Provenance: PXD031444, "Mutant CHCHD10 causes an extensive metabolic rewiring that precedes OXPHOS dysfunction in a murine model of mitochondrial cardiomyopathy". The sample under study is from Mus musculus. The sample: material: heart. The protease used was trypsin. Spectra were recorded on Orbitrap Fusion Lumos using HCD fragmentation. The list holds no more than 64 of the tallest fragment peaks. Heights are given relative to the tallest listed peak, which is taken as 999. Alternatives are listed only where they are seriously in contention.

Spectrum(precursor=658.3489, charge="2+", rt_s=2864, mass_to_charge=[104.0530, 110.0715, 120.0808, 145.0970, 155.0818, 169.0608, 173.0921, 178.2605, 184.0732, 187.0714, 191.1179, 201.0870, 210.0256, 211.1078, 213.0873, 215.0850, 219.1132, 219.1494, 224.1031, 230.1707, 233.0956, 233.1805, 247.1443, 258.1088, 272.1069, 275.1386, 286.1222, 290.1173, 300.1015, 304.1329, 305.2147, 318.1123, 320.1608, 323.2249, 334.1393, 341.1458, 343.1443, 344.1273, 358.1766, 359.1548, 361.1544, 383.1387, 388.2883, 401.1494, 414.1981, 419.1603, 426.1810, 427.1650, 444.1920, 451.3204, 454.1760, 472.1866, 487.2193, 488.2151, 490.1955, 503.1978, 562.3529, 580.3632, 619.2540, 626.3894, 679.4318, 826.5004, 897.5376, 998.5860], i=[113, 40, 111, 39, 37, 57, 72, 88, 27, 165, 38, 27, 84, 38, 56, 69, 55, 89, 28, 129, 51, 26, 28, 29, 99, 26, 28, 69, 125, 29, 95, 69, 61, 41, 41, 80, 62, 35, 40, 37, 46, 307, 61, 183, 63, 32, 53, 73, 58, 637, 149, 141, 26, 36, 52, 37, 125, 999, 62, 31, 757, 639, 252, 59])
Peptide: EGMTAFVEK[TMTpro] (0.99)
Modified residues: a TMTpro tag on K9
Theoretical neutral mass: 1314.6814 Da
Precursor mass error: +1.4 ppm
Matched intensity: 74%
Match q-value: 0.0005
Protein match: Enoyl-CoA hydratase, mitochondrial (Echs1, Q8BH95)
Location: 274-282
Taxon: Mus musculus
Observed mass: 1314.683 Da
Fragment matches: 451.3204 y_1, 580.3632 y_2, 679.4318 y_3, 826.5004 y_4, 897.5376 y_5, 998.5860 y_6, 187.0714 b_2, 318.1123 b_3, 419.1603 b_4, 490.1955 b_5, 562.3529 y_2-H2O, 169.0608 b_2-H2O, 300.1015 b_3-H2O, 401.1494 b_4-H2O, 472.1866 b_5-H2O, 619.2540 b_6-H2O, 290.1173 a_3, 145.0970 internal TA-CO, 155.0818 internal TA-H2O, 173.0921 internal TA, 191.1179 internal AF-CO, 215.0850 internal MT-H2O, 219.1132 internal AF, 219.1494 internal FV-CO, 233.0956 internal MT, 247.1443 internal FV, 286.1222 internal MTA-H2O, 304.1329 internal MTA, 320.1608 internal TAF, 361.1544 internal GMTA, 104.0530 immonium M, 120.0808 immonium F, 305.2147 tag ion